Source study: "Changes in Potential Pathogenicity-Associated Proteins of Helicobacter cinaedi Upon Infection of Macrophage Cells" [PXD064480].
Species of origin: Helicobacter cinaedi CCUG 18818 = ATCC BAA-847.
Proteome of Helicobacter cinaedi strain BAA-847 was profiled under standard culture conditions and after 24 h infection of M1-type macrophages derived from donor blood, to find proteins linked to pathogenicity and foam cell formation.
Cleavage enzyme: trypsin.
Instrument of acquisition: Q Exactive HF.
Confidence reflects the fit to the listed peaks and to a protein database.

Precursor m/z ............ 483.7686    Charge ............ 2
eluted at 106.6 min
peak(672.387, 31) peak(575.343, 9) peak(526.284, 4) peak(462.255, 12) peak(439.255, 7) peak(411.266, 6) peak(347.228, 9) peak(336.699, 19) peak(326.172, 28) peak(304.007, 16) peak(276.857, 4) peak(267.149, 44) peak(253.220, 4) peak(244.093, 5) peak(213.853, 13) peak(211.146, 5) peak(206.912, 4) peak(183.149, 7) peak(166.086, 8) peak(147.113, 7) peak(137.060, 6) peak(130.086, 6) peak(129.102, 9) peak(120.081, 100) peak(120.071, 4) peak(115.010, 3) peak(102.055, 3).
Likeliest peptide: FFPLDLSK [high]
PTMs: none
Elemental formula: C48H71N9O12
Monoisotopic mass: 965.5222 Da
From protein: C4-dicarboxylate transporter DcuA (HCBAA847_2141, A0AAI8QHT3)
Residues: 194-201
Organism: Helicobacter cinaedi
Neutral mass: 965.523 Da
Annotation: imm F = 120.081, y1-H2O = 129.102, y1-NH3 = 130.086, y1 = 147.113, internal PL-CO = 183.149, internal PL = 211.146, a2 = 267.149, internal PLD = 326.172, y6++ = 336.699, y3 = 347.228, internal PLDL = 439.255, y4 = 462.255, internal PLDLS = 526.284, y5 = 575.343, y6 = 672.387